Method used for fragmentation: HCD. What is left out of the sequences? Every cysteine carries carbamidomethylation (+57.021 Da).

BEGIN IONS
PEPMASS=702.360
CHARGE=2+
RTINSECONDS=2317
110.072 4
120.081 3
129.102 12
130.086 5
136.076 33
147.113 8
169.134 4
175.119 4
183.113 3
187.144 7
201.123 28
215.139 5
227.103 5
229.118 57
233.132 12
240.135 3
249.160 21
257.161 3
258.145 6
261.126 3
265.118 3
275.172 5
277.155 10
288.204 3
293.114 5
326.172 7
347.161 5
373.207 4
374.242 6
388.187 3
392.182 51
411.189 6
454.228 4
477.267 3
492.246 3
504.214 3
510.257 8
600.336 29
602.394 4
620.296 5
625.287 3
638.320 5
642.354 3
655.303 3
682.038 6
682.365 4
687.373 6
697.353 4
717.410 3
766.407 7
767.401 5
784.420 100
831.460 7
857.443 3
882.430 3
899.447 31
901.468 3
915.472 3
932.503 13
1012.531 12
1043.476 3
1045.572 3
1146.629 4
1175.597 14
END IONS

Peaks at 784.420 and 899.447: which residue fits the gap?
Gap of 115.027 observed, consistent with residue mass 115.027 for aspartate (D).

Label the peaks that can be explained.
147.113 is y1; 275.172 is y2; 374.242 is y3; 600.336 is y5; 687.373 is y6; 784.420 is y7; 899.447 is y8; 1012.531 is y9; 1175.597 is y10; 229.118 is b2; 392.182 is b3; 620.296 is b5; 129.102 is y1-H2O; 130.086 is y1-NH3; 257.161 is y2-H2O; 258.145 is y2-NH3; 766.407 is y7-H2O; 767.401 is y7-NH3; 201.123 is a2; 227.103 is internal-PE; 249.160 is internal-YL-CO; 265.118 is internal-EY-CO; 277.155 is internal-YL; 293.114 is internal-EY; 326.172 is internal-LDP; 411.189 is internal-PSPE; 454.228 is internal-PEVQ; 510.257 is internal-PSPEV; 638.320 is internal-PSPEVQ; 136.076 is imm(Y)

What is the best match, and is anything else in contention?
VEYLDPSPEVQK (0.99)

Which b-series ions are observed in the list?
b2, b3 and b5.

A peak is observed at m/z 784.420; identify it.
m/z: 784.420 | Ion: y7 | Description: the last 7 residues (PSPEVQK), charge 1+

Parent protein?
Mitotic checkpoint protein BUB3 (BUB3, O43684), residues 205 to 216.

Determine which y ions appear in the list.
y1, y2, y3, y5, y6, y7, y8, y9 and y10.